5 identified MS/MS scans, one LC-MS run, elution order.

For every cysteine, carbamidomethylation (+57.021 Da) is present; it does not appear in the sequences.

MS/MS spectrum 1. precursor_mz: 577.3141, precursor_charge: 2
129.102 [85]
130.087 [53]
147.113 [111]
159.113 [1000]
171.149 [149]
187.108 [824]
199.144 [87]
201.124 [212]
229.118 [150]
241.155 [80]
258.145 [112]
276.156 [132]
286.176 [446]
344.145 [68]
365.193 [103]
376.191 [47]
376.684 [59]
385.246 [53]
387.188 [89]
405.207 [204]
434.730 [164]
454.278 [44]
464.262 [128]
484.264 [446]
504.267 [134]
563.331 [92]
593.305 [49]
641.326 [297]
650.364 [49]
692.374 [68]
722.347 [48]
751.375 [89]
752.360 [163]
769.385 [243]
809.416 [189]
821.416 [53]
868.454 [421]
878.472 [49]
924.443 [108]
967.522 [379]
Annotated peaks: y1 (147.113); y2 (276.156); y4 (504.267); y5 (641.326); y6 (769.385); y7 (868.454); y7^2 (434.730); y8 (967.522); y8^2 (484.264); b2 (187.108); b3 (286.176); b4 (385.246); b6 (650.364); b8 (878.472); y1-H2O (129.102); y1-NH3 (130.087); y2-H2O (258.145); y3-H2O (387.188); y6-H2O (751.375); y6-NH3 (752.360); y6-H2O^2 (376.191); y6-NH3^2 (376.684); a2 (159.113); internal-VV-CO (171.149); internal-VV (199.144); internal-VQH (365.193); internal-VVQH (464.262)
Candidate sequences:
1. SVVVQHVEEK (prob. 99%)
Modifications: none
Intensity explained: 81%
Apparently also in the isolation window: VEDPEEGHLK, charge 2, m/z 576.78; its peaks: b2 (229.118); b3 (344.145); y4 (454.278); y7 (809.416); y8 (924.443)

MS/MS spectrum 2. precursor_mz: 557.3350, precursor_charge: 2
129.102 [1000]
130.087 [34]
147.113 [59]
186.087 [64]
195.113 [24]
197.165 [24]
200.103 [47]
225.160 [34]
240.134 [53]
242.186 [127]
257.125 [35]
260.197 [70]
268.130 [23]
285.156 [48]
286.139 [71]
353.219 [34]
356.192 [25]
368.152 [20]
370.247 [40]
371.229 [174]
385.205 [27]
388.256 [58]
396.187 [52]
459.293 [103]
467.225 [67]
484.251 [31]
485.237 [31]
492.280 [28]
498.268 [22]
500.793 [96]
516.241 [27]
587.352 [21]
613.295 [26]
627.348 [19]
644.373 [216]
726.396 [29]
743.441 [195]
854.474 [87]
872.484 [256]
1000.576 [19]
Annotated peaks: y1 (147.113); y2 (260.197); y3 (388.256); y4 (459.293); y5 (587.352); y6 (644.373); y7 (743.441); y8 (872.484); y9 (1000.576); y9^2 (500.793); b2 (242.186); b3 (371.229); b8 (854.474); y1-H2O (129.102); y1-NH3 (130.087); y3-H2O (370.247); y6-NH3 (627.348); y9-NH3^2 (492.280); b2-NH3 (225.160); b3-H2O (353.219); internal-GQ (186.087); internal-QA (200.103); internal-GQA (257.125); internal-EVG-H2O (268.130); internal-VGQ (285.156); internal-EVG (286.139); internal-VGQA (356.192)
Candidate sequences:
1. LKEVGQAQLK (prob. 99%)
Modifications: none
Intensity explained: 87%

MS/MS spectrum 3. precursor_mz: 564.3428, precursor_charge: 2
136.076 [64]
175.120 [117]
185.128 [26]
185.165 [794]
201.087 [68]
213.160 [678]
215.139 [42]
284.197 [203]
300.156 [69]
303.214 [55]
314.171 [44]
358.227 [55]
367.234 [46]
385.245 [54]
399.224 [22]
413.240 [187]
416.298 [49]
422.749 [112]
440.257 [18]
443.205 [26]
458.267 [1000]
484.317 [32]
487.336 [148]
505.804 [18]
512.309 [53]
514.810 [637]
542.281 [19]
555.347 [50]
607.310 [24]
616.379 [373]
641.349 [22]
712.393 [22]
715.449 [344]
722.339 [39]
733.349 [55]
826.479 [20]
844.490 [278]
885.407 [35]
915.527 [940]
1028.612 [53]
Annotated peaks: y1 (175.120); y2 (303.214); y3 (416.298); y4 (487.336); y5 (616.379); y6 (715.449); y6^2 (358.227); y7 (844.490); y7^2 (422.749); y8 (915.527); y8^2 (458.267); y9 (1028.612); y9^2 (514.810); b2 (213.160); b3 (284.197); b4 (413.240); b5 (512.309); b6 (641.349); b7 (712.393); y7-H2O (826.479); y9-H2O^2 (505.804); a2 (185.165); a4 (385.245); a5 (484.317); internal-LA (185.128); internal-AE (201.087); internal-AEV (300.156); internal-LAE (314.171)
Candidate sequences:
1. VLAEVEALKR (prob. 99%)
Modifications: none
Intensity explained: 94%

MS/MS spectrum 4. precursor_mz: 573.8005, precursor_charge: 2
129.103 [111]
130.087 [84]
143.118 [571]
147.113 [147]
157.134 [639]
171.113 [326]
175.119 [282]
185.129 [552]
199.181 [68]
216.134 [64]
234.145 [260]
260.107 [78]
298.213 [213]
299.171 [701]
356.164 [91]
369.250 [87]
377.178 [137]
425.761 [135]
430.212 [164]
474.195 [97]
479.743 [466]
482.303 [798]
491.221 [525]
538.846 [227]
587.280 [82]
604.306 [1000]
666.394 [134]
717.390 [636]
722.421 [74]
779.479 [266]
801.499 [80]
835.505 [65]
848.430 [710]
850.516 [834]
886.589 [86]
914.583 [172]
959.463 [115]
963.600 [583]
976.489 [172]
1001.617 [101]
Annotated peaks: y1 (175.119); y3 (377.178); y4 (491.221); y5 (604.306); y6 (717.390); y7 (848.430); y8 (976.489); b2 (171.113); b3 (299.171); b4 (430.212); y4-NH3 (474.195); y5-NH3 (587.280); y8-NH3 (959.463); y8-H2O^2 (479.743); a2 (143.118); internal-QM (260.107)
Candidate sequences:
1. GLQMILNSDR (prob. 99%)
Modifications: none
Intensity explained: 51%
Apparently also in the isolation window: ALIAIRYLSK, charge 2, m/z 574.36; its peaks: y1 (147.113); b2 (185.129); y2 (234.145); b3 (298.213); b4 (369.250); y5 (666.394); y6 (779.479); b7 (801.499); y7 (850.516); b8 (914.583); y8 (963.600); b9 (1001.617)

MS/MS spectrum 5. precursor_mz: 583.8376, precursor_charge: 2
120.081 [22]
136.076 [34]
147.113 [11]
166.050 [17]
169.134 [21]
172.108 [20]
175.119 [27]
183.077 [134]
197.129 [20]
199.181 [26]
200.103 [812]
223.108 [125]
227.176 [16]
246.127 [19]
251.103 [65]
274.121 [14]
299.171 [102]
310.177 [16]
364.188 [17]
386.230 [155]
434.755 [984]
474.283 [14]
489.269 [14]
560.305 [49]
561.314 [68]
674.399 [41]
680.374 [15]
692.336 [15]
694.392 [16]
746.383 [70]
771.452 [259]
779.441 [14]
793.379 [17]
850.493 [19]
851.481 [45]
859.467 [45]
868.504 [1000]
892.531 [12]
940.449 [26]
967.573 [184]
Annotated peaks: y1 (175.119); y3 (474.283); y4 (561.314); y5 (674.399); y6 (771.452); y6^2 (386.230); y7 (868.504); y7^2 (434.755); y8 (967.573); b2 (200.103); b3 (299.171); y7-H2O (850.493); y7-NH3 (851.481); b2-NH3 (183.077); a2 (172.108); internal-VP-CO (169.134); internal-VP (197.129); internal-SW (274.121); internal-PPLSWI (694.392)
Candidate sequences:
1. AQVPPLSWIR (prob. 99%)
Modifications: none
Intensity explained: 86%

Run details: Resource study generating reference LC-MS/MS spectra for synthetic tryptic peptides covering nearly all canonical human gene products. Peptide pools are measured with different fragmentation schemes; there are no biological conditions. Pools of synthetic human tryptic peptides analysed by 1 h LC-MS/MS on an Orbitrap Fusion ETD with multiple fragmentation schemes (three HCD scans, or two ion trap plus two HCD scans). Sample conditions: run type: standard. Fragmented using HCD. The peptides are synthetic standards.